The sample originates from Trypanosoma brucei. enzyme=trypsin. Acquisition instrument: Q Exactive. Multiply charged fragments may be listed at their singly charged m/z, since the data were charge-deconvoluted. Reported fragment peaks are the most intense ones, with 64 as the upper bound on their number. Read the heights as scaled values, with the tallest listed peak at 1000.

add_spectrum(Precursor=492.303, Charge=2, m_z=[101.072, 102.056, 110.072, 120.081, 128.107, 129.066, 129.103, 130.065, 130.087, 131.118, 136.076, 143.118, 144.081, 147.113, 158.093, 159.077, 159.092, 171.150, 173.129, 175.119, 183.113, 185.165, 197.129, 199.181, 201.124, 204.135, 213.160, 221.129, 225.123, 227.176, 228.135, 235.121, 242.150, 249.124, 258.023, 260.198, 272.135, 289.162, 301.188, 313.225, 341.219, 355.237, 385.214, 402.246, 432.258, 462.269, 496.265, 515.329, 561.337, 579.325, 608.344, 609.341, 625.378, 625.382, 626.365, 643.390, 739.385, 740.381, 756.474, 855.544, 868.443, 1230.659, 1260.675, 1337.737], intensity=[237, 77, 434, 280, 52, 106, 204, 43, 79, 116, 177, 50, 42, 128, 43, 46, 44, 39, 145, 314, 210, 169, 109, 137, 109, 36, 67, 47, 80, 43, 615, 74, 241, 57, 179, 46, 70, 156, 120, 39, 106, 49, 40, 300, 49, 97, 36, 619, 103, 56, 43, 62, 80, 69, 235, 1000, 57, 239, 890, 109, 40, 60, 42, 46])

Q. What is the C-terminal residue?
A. R (arginine).

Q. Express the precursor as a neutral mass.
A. It comes to 982.591 Da, via (m/z − 1.00728) × 2.

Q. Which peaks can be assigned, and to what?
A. 175.119 = y1 +R; 289.162 = y2 +N; 402.246 = y3 +L; 515.329 = y4 +L; 643.390 = y5 +Q; 756.474 = y6 +L; 855.544 = y7 +V; 129.066 = b2 +GA; 228.135 = b3 +V; 341.219 = b4 +L; 158.093 = y1-NH3; 272.135 = y2-NH3; 626.365 = y5-NH3; 101.072 = a2; 313.225 = a4; 185.165 = internal-VL-CO; 199.181 = internal-LL-CO; 213.160 = internal-VL; 227.176 = internal-LL; 242.150 = internal-LQ; 355.237 = internal-LQL

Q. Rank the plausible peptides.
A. GAVLQLLNR
Confidence: 99%

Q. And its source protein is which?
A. Uncharacterized protein (Tb05.1P6.640, Q57ZQ5), residues 227 to 235.

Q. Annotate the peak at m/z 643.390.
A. That's y5 at m/z 643.390, in other words the last 5 residues (QLLNR), charge 1+.

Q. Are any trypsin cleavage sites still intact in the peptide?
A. There are none.

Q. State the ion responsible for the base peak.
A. m/z 643.390, ion y5, the last 5 residues (QLLNR), charge 1+.